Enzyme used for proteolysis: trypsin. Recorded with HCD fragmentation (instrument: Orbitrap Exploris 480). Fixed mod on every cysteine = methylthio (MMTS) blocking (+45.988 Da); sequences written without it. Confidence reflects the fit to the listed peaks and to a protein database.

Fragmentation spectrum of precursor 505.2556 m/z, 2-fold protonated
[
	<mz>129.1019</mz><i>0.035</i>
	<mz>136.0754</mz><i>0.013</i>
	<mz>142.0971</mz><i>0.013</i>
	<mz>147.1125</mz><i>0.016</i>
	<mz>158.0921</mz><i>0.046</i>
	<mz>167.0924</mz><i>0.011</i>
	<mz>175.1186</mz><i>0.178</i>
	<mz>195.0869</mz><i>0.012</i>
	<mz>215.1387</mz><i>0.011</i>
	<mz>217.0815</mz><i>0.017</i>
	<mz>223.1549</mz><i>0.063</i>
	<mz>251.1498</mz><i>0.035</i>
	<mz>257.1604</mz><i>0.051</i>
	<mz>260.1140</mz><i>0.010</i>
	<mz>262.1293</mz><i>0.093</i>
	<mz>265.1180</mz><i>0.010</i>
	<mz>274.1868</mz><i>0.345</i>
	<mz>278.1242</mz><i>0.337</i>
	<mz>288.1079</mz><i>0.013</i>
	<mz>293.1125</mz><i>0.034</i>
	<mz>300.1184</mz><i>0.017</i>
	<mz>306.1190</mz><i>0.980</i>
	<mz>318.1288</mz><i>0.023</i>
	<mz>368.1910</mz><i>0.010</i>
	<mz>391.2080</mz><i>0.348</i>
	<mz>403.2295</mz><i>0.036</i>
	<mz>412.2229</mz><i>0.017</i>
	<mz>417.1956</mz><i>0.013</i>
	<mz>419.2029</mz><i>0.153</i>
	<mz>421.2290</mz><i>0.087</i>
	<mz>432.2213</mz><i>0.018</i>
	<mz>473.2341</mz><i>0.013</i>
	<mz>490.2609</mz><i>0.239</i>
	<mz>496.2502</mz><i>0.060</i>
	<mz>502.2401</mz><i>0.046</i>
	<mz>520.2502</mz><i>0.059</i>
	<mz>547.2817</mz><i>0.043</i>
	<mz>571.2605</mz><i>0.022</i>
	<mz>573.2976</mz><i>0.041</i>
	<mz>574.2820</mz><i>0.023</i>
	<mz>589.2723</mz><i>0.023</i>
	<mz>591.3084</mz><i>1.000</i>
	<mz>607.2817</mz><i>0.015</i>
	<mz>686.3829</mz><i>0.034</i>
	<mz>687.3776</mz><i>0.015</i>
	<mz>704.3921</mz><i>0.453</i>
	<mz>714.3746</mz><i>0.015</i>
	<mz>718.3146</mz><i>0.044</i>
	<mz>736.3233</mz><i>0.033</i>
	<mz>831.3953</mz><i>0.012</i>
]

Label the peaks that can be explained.
158.0921 (y_1-NH3), 167.0924 (internal-GH-CO), 175.1186 (y_1), 195.0869 (internal-GH), 215.1387 (internal-IT), 217.0815 (internal-SE), 223.1549 (internal-HI-CO), 251.1498 (internal-HI), 257.1604 (y_2-NH3), 274.1868 (y_2), 278.1242 (a_3), 288.1079 (b_3-H2O), 300.1184 (internal-TSE-H2O), 306.1190 (b_3), 318.1288 (internal-TSE), 391.2080 (a_4), 403.2295 (y_3), 412.2229 (y_7-H2O 2+), 417.1956 (internal-TSEV), 419.2029 (b_4), 421.2290 (y_7 2+), 473.2341 (y_4-NH3), 490.2609 (y_4), 496.2502 (precursor-H2O 2+), 502.2401 (b_5-H2O), 520.2502 (b_5), 573.2976 (y_5-H2O), 574.2820 (y_5-NH3), 589.2723 (b_6-H2O), 591.3084 (y_5), 607.2817 (b_6), 686.3829 (y_6-H2O), 704.3921 (y_6), 718.3146 (b_7-H2O), 736.3233 (b_7)

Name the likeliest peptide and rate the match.
#1 [Gln->pyro-Glu]-QGHITSEVR	high, 99%

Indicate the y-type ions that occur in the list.
y1, y2, y3, y4, y5, y6 and y7.

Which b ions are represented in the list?
b3, b4, b5, b6 and b7.

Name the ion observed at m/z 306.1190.
The ion b_3 gives the peak at m/z 306.1190; it corresponds to the first 3 residues (QGH), charge 1+.

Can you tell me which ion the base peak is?
The identity of the m/z 591.3084 peak is y_5: the last 5 residues (TSEVR), charge 1+.